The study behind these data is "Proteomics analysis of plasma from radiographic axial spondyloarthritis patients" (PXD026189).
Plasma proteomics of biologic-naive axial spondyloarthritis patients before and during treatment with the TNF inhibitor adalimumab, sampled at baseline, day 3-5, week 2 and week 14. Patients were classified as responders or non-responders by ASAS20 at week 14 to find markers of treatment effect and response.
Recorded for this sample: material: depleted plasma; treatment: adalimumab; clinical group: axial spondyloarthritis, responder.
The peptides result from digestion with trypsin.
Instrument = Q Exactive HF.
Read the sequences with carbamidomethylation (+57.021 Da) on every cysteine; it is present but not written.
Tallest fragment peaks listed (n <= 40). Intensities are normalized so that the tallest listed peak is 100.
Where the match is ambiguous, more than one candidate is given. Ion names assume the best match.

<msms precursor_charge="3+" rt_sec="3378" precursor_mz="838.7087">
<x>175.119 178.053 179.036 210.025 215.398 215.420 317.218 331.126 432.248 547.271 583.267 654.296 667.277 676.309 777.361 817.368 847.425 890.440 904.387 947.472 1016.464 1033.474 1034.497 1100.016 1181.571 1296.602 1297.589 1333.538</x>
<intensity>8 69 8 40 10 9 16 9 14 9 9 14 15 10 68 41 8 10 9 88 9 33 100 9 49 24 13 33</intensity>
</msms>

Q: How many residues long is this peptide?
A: Residues: 23.

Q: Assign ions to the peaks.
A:
mz,ion
317.22,y3+ +GLK
432.25,y4+ +N[Deamidated]
547.27,y5+ +D
676.31,y6+ +E
777.36,y7+ +T
890.44,y8+ +L
947.47,y9+ +G
1034.50,y10+ +S
1181.57,y11+ +F
1296.60,y12+ +D
583.27,b5+
654.30,b6+ +A
817.37,b7+ +Y
904.39,b8+ +S
1333.54,b12+
667.28,b12++
331.13,int SEN

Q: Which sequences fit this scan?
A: M[Oxidation]GIQHAYSENADFSGLTEDN[Deamidated]GLK [very strong, 98%]

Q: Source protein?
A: Thyroxine-binding globulin (SERPINA7, P05543), residues 323 to 345.

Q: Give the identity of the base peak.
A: The signal at m/z 1034.497 is annotated y10+: the last 10 residues (SGLTEDNGLK), charge 1+.

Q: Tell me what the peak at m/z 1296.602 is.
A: The m/z 1296.602 peak is y12+, meaning the last 12 residues (DFSGLTEDNGLK), charge 1+.

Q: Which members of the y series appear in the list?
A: y3, y4, y5, y6, y7, y8, y9, y10, y11 and y12.